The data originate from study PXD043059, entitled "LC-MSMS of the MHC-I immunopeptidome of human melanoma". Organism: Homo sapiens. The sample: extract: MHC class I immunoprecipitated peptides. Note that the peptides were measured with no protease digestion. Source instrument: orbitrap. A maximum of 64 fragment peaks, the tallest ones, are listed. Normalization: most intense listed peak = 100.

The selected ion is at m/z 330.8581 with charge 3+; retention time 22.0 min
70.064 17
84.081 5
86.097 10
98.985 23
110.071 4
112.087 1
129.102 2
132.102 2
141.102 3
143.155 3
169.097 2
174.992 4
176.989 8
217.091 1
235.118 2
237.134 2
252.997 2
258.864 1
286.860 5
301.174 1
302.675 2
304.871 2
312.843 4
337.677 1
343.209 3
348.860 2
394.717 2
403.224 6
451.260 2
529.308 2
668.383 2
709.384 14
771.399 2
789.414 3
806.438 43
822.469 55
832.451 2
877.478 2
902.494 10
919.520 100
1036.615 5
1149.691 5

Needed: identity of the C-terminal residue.
Residue: leucine or isoleucine (L/I).

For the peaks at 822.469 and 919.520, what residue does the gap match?
The residue mass of proline (P) is 97.053, which matches the gap of 97.051.

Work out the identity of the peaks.
m/z 919.520: y_8
m/z 822.469: y_7
m/z 70.064: Imm-P
m/z 86.097: Imm-L/I
m/z 902.494: y_8-NH3
m/z 403.224: y_7-NH3²⁺
m/z 110.071: Imm-H
m/z 141.102: a_2
m/z 343.209: y_6²⁺
m/z 529.308: y_5
m/z 169.097: b_2
m/z 132.102: y_1
m/z 235.118: PH internal
m/z 451.260: y_8-H2O²⁺
m/z 668.383: y_6-NH3
m/z 112.087: Imm-R-NH3

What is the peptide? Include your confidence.
APHRGRPSL
Confidence: 0.99

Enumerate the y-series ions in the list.
y1, y5, y6, y7 and y8.

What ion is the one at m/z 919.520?
The ion observed at m/z 919.520 is y_8. It represents the last 8 residues (PHRGRPSL), charge 1+.